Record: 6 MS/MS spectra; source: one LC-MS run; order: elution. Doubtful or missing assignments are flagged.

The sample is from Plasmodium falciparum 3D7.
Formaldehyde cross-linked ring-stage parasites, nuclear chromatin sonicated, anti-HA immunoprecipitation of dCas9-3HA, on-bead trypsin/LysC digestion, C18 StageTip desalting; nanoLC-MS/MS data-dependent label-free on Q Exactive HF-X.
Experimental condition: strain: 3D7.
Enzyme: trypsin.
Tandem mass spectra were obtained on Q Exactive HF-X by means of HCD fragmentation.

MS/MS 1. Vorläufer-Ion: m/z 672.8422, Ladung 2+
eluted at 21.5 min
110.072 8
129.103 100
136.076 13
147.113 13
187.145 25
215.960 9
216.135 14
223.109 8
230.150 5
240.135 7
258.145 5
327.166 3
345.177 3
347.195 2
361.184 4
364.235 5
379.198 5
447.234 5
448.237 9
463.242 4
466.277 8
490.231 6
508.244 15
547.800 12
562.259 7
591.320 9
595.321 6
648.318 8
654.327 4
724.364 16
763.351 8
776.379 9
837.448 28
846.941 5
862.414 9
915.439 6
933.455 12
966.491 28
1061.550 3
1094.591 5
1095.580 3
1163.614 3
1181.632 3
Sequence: YSKEIEEYRK
Match confidence: 0.99
Other contenders: none
Annotation: [(129.103, "y1-H2O"), (136.076, "immonium Y"), (147.113, "y1"), (223.109, "a2"), (327.166, "int SKE-H2O"), (345.177, "int SKE"), (361.184, "b3-H2O"), (379.198, "b3"), (466.277, "y3"), (490.231, "b4-H2O"), (508.244, "b4"), (547.800, "y8²⁺"), (591.320, "y9²⁺"), (595.321, "y4"), (724.364, "y5"), (837.448, "y6"), (966.491, "y7"), (1094.591, "y8"), (1163.614, "y9-H2O"), (1181.632, "y9")]

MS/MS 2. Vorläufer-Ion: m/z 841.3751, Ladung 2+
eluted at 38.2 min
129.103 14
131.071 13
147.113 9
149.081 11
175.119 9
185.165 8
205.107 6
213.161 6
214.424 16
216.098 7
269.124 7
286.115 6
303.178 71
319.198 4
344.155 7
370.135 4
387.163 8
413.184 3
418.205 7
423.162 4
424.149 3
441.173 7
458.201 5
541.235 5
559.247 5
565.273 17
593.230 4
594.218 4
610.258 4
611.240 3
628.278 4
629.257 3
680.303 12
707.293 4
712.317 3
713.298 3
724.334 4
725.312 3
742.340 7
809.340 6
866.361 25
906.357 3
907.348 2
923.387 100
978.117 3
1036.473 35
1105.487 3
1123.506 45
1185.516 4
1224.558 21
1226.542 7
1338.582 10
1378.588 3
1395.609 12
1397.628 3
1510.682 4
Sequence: ATNGNTSLGGEDFDQR
Match confidence: 0.99
Other contenders: none
Annotation: [(175.119, "y1"), (216.098, "int TN"), (269.124, "b3-H2O"), (286.115, "int NGN"), (303.178, "y2"), (344.155, "b4"), (387.163, "int TNGN"), (418.205, "y3"), (441.173, "b5-NH3"), (458.201, "b5"), (541.235, "b6-H2O"), (559.247, "b6"), (565.273, "y4"), (628.278, "b7-H2O"), (629.257, "b7-NH3"), (680.303, "y5"), (742.340, "b8-NH3"), (809.340, "y6"), (866.361, "y7"), (906.357, "y8-NH3"), (923.387, "y8"), (1036.473, "y9"), (1105.487, "y10-H2O"), (1123.506, "y10"), (1224.558, "y11"), (1338.582, "y12"), (1378.588, "y13-NH3"), (1395.609, "y13")]

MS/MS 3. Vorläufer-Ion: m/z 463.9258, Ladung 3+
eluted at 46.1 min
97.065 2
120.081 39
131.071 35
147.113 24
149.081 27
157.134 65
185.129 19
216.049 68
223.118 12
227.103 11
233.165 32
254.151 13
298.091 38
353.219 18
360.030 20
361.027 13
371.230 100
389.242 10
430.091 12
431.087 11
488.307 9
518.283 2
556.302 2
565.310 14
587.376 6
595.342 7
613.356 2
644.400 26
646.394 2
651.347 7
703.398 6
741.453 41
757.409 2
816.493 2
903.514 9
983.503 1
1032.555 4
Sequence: FIPESIGKEIEK
Match confidence: 0.99
Other contenders: none
Annotation: [(120.081, "immonium F"), (147.113, "y1"), (233.165, "a2"), (371.230, "y3-H2O"), (389.242, "y3"), (518.283, "y4"), (556.302, "y10-H2O²⁺"), (565.310, "y10²⁺"), (703.398, "y6"), (816.493, "y7"), (903.514, "y8"), (1032.555, "y9")]

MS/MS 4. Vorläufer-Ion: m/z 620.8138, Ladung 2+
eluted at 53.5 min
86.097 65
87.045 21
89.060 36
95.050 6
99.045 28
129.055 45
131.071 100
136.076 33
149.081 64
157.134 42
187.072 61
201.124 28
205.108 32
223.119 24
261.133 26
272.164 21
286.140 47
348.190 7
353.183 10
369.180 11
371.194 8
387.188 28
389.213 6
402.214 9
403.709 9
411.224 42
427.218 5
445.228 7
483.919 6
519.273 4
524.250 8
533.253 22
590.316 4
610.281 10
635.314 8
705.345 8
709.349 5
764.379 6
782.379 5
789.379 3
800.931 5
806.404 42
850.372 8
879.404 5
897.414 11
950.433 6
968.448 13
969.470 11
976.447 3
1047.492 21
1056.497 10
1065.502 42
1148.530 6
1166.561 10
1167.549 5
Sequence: ALSYPVFDSNK
Match confidence: 0.99
Other contenders: none
Annotation: [(86.097, "immonium L/I"), (136.076, "immonium Y"), (157.134, "a2"), (272.164, "b3"), (348.190, "y3"), (403.709, "y7²⁺"), (610.281, "y5"), (709.349, "y6"), (789.379, "y7-NH3"), (806.404, "y7"), (969.470, "y8"), (1056.497, "y9")]

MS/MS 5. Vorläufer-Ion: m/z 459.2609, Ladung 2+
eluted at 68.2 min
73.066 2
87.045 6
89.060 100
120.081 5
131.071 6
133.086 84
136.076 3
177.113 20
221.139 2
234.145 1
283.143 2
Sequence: YFLFLSK
Match confidence: 0.60
Other contenders: none
Annotation: [(120.081, "immonium F"), (136.076, "immonium Y"), (234.145, "y2"), (283.143, "a2")]

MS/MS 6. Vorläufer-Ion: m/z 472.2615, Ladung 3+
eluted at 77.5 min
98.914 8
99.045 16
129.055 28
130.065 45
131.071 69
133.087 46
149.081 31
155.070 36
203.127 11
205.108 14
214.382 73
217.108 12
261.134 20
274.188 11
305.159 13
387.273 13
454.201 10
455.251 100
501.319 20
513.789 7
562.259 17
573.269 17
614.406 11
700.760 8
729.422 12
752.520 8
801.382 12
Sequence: APEFQIDLNIVR
Match confidence: 0.90
Other contenders: none
Annotation: [(274.188, "y2"), (387.273, "y3"), (501.319, "y4"), (573.269, "b5"), (614.406, "y5"), (729.422, "y6"), (801.382, "b7")]